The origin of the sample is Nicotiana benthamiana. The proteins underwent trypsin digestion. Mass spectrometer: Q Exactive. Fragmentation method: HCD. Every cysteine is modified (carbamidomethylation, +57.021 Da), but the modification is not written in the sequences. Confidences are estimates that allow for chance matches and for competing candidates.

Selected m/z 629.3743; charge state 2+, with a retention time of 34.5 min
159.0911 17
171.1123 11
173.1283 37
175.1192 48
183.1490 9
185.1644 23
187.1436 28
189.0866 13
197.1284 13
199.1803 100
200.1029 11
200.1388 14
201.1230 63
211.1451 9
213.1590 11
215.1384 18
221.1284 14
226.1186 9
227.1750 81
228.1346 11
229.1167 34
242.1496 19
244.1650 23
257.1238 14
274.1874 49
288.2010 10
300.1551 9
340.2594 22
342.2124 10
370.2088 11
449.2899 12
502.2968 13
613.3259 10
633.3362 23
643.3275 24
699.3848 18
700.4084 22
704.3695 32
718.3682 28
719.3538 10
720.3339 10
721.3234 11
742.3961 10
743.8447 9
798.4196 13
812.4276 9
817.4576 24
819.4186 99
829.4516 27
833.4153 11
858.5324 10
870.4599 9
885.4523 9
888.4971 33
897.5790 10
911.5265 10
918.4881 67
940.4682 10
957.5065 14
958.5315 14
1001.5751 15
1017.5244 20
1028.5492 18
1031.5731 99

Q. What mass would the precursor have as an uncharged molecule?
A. The calculation (m/z − 1.00728) × 2 returns 1256.734 Da.

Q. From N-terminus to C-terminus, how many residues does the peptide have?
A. Residues: 11.

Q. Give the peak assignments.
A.
173.1283 → internal VT-CO
175.1192 → y1
185.1644 → internal LV-CO
199.1803 → a2
201.1230 → internal VT
213.1590 → internal LV
227.1750 → b2
229.1167 → internal DL
274.1874 → y2
340.2594 → b3
502.2968 → y4
718.3682 → y6
819.4186 → y7
918.4881 → y8
1031.5731 → y9

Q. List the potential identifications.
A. LILVTTDLDVR
P(correct): 99%

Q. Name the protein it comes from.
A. Trafficking protein particle complex subunit 2-like protein (LOC104223869, A0A1U7W0Y9, Nicotiana sylvestris), residues 81 to 91; the same sequence is also encoded elsewhere (other genes: 2).

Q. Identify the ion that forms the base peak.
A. mz=199.1803; ion=a2; description=the first 2 residues (LI), charge 1+, minus CO

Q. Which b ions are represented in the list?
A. b2 and b3.

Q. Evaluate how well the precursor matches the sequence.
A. Expected m/z 629.3743; deviation 0.0 ppm.